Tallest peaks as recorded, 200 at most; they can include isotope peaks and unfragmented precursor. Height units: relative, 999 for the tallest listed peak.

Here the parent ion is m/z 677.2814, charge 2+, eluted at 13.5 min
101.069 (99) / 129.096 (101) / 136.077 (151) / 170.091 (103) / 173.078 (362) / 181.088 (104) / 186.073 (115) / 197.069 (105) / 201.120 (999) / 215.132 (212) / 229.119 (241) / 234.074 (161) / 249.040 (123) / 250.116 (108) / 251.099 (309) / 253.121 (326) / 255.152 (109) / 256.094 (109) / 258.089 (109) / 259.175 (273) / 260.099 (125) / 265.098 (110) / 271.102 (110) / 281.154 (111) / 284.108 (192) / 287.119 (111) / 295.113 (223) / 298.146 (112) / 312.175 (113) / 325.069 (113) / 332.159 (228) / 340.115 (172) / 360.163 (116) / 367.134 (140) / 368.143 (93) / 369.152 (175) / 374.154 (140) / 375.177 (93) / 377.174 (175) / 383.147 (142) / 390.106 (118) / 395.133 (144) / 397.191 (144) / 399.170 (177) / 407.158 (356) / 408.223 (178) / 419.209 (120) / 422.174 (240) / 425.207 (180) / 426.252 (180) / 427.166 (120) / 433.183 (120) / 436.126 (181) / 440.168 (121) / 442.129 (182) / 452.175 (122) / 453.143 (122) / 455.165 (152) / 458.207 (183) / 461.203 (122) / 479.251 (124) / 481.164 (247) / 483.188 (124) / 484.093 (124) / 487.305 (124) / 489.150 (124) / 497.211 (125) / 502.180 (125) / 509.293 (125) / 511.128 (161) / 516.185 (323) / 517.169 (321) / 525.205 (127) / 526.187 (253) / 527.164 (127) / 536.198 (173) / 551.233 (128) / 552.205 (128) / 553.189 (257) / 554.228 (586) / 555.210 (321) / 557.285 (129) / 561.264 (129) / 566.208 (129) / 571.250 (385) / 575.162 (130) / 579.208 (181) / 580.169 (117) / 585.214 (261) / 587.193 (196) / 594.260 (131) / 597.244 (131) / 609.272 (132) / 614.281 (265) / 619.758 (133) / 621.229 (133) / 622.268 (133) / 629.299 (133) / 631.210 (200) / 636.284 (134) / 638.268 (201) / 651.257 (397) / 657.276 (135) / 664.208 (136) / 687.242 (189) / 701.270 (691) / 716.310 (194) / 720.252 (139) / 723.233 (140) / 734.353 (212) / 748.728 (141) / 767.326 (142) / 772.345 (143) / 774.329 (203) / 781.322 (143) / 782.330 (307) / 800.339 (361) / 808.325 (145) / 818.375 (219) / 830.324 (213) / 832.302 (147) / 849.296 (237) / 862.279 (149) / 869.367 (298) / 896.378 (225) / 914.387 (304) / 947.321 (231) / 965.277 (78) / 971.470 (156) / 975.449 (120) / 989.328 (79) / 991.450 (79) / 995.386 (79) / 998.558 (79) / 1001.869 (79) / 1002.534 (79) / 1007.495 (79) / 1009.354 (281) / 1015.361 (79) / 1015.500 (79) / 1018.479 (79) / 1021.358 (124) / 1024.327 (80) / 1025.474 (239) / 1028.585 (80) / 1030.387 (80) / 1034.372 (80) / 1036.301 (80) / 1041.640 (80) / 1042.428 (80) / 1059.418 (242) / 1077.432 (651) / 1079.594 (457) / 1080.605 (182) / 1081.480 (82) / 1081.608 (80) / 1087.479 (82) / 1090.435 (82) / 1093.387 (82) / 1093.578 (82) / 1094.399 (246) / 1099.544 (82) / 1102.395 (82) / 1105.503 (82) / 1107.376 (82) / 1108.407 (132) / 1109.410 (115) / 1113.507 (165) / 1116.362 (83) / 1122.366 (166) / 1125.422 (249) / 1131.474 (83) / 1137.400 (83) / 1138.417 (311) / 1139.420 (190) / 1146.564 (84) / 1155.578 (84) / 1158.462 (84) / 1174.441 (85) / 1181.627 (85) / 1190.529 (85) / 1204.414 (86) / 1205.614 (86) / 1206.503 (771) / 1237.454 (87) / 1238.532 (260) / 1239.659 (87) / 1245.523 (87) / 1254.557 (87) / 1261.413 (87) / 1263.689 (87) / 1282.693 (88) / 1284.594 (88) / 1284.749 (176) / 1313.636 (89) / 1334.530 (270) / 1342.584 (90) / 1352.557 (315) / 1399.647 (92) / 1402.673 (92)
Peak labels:
m/z 440.168: y3
m/z 554.228: y4
m/z 781.322: y6
m/z 1125.422: y10
m/z 1238.532: y11
m/z 229.119: b2
m/z 516.185: b5
m/z 701.270: b7
m/z 800.339: b8
m/z 914.387: b9
m/z 1077.432: b10
m/z 1206.503: b11
m/z 536.198: y4-H2O
m/z 1107.376: y10-H2O
m/z 1108.407: y10-NH3
m/z 383.147: b4-H2O
m/z 555.210: b6-H2O
m/z 782.330: b8-H2O
m/z 896.378: b9-H2O
m/z 1059.418: b10-H2O
m/z 201.120: a2
m/z 772.345: a8
m/z 377.174: int. VNY
m/z 407.158: int. NYE
m/z 101.069: Q immonium
m/z 136.077: Y immonium
m/z 1109.410: y10-NH3 13C
Possible sequences:
  DIDGDGQVNYEE, 0.99
Modified residues: none; Formula: C55H80N14O26; Monoisotopic mass: 1352.5368 Da; Explained intensity: 25%; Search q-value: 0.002; Taxon: Homo sapiens; Order not fixed by the main ion series: D3-D5

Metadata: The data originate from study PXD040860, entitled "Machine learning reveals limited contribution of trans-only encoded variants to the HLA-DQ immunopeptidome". The sample under study is from Homo sapiens. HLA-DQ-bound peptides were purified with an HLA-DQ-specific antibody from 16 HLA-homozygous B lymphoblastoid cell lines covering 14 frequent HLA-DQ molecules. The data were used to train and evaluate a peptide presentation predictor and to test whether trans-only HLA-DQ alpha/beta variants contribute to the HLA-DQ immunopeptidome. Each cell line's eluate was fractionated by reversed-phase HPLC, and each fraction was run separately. Recorded for this sample: run type: fraction series; strain: IHW09031; material: HLA-homozygous B lymphoblastoid cells; medium: RPMI with 15% fetal bovine serum and sodium pyruvate; extract: HLA-DQ-bound peptides (SPVL3 antibody affinity eluate); fraction: RP-HPLC fraction 17. Take into account that no protease digestion was applied to these peptides. Measurements were performed with TripleTOF 5600 as the instrument.